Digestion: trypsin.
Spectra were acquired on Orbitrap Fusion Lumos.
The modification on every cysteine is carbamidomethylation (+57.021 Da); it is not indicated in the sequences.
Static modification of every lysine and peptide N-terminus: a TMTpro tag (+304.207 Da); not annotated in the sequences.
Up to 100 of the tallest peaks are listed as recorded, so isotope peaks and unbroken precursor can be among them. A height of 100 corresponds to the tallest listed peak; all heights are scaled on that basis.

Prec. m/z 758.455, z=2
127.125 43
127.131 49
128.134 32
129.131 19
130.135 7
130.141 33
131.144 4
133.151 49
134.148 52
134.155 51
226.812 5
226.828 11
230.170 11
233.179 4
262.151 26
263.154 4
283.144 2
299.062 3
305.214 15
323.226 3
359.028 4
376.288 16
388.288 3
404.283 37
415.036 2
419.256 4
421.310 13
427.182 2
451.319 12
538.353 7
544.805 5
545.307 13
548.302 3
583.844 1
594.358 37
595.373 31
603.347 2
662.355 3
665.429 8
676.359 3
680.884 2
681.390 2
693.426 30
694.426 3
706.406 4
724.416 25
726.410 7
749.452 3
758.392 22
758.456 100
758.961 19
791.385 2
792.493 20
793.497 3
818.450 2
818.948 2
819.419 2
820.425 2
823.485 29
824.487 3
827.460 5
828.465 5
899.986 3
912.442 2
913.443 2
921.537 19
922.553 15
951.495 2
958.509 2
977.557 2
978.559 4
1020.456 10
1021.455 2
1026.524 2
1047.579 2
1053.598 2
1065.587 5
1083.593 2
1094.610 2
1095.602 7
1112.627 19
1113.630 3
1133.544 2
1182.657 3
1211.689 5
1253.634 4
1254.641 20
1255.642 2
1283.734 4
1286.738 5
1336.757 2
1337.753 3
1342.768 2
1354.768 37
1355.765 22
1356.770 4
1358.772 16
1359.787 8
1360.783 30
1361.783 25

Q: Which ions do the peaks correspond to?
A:
451.319 → y_1 +K
538.353 → y_2 +S
595.373 → y_3 +G
724.416 → y_4 +E
823.485 → y_5 +V
922.553 → y_6 +V
1112.627 → y_7 +W(+3.99)
404.283 → b_1 +V
594.358 → b_2 +W(+3.99)
693.426 → b_3 +V
792.493 → b_4 +V
921.537 → b_5 +E
978.559 → b_6 +G
1065.587 → b_7 +S
706.406 → y_4-H2O
1094.610 → y_7-H2O
1095.602 → y_7-NH3
548.302 → y_7-NH3(2+)
1047.579 → b_7-H2O
376.288 → a_1
665.429 → a_3
749.452 → p-H2O(2+)
758.456 → p(2+)
305.214 → cleaved tag
127.125 → reporter ion
127.131 → reporter ion
128.134 → reporter ion
129.131 → reporter ion
130.135 → reporter ion
130.141 → reporter ion
131.144 → reporter ion
133.151 → reporter ion
134.148 → reporter ion
134.155 → reporter ion
694.426 → b_3+i
758.961 → p(2+)+i
793.497 → b_4+i
824.487 → y_5+i
1113.630 → y_7+i

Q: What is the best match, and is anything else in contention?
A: VW(+3.99)VVEGSK (confidence 90%)